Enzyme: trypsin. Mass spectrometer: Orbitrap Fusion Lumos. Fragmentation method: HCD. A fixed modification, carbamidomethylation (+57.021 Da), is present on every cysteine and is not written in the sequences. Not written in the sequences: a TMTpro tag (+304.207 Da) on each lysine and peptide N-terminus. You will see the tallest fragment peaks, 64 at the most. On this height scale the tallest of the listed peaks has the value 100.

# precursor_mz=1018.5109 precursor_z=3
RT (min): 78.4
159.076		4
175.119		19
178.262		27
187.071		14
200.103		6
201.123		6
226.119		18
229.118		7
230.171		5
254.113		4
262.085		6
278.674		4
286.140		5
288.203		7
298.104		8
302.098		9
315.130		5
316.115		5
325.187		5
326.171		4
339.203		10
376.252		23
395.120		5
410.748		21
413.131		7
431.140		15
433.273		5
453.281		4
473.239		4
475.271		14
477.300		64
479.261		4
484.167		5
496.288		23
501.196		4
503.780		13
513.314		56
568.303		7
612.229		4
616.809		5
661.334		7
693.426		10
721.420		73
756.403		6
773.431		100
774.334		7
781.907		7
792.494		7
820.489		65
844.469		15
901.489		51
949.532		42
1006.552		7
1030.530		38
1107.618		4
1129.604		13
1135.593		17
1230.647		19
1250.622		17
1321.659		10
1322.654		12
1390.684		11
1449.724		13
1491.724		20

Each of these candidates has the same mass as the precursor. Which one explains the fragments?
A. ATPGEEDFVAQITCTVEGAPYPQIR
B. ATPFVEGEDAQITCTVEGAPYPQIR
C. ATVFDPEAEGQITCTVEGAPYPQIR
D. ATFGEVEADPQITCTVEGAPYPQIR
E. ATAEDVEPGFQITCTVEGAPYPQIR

The answer is B. For the b and y ions, the match counts are 16 for A, 21 for B, 16 for C, 15 for D and 15 for E.

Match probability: 99%
Peak assignments:
internal EG-28: 159.076
y1: 175.119
internal EG: 187.071
internal AQ: 200.103
internal TV: 201.123
internal PQ: 226.119
internal VE: 229.118
internal TC: 262.085
internal VEG: 286.140
y2: 288.203
internal EGE-18: 298.104
internal GED: 302.098
internal DAQ: 315.130
internal EGE: 316.115
internal PQI: 339.203
b1: 376.252
internal EGED: 431.140
internal PFVE: 473.239
b2: 477.300
y4-17: 496.288
y4: 513.314
a4: 693.426
b4: 721.420
y6-17: 756.403
y6: 773.431
a5: 792.494
b5: 820.489
y7: 844.469
y8: 901.489
b6: 949.532
b7: 1006.552
y9: 1030.530
y10: 1129.604
b8: 1135.593
y11: 1230.647
b9: 1250.622
b10: 1321.659
b10 iso1: 1322.654
y12: 1390.684
b11: 1449.724
y13: 1491.724